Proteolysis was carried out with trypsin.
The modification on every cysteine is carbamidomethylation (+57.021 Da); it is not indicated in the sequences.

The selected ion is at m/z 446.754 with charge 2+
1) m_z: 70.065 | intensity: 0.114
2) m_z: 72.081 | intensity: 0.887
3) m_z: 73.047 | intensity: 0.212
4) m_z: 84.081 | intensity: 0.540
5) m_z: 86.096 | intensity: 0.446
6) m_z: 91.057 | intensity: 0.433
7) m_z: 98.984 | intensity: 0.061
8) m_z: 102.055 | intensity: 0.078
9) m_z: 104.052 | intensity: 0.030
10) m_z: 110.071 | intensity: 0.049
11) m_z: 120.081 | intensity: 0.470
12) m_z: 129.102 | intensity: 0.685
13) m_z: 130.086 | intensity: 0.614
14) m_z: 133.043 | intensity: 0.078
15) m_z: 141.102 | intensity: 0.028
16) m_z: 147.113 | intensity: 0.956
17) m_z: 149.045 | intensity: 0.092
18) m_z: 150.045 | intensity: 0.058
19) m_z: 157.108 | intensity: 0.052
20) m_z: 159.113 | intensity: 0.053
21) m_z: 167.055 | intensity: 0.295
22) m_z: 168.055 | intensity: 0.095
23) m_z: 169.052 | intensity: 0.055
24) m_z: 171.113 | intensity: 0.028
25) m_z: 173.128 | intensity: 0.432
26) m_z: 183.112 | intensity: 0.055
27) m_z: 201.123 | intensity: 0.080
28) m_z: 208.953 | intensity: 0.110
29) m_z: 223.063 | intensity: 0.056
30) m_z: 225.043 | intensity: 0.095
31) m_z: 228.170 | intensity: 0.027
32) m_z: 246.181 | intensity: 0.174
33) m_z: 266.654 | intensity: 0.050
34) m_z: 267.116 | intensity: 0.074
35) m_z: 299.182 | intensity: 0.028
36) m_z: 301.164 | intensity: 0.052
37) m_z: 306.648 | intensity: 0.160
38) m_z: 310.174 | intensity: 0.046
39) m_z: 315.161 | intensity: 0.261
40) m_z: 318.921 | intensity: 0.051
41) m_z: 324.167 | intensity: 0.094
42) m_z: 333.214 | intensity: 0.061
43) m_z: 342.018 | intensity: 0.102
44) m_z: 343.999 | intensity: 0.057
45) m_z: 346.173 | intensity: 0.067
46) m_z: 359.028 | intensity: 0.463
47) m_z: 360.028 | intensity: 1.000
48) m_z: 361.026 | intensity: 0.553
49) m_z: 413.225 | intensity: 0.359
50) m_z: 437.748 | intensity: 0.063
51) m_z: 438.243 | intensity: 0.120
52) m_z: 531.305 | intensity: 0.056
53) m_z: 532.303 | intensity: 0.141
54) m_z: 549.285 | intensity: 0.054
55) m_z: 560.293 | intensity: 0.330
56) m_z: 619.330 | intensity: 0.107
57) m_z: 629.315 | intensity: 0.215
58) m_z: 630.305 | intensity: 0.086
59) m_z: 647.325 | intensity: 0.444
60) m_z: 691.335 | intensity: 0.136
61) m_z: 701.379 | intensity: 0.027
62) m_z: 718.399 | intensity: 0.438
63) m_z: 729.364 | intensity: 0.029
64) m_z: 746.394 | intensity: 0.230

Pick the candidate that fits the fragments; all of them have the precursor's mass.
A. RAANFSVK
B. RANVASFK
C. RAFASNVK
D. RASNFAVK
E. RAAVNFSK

A, peptide RAANFSVK.

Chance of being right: 0.98
Annotation: 147.11 = y1 | 246.18 = y2 | 333.21 = y3 | 299.18 = b3 | 413.23 = b4 | 560.29 = b5 | 647.33 = b6 | 324.17 = b6^2 | 746.39 = b7 | 129.10 = y1-H2O | 130.09 = y1-NH3 | 228.17 = y2-H2O | 629.32 = b6-H2O | 630.31 = b6-NH3 | 315.16 = b6-H2O^2 | 729.36 = b7-NH3 | 619.33 = a6 | 718.40 = a7 | 437.75 = precursor-H2O^2 | 438.24 = precursor-NH3^2 | 72.08 = imm. V | 84.08 = imm. K-NH3 | 120.08 = imm. F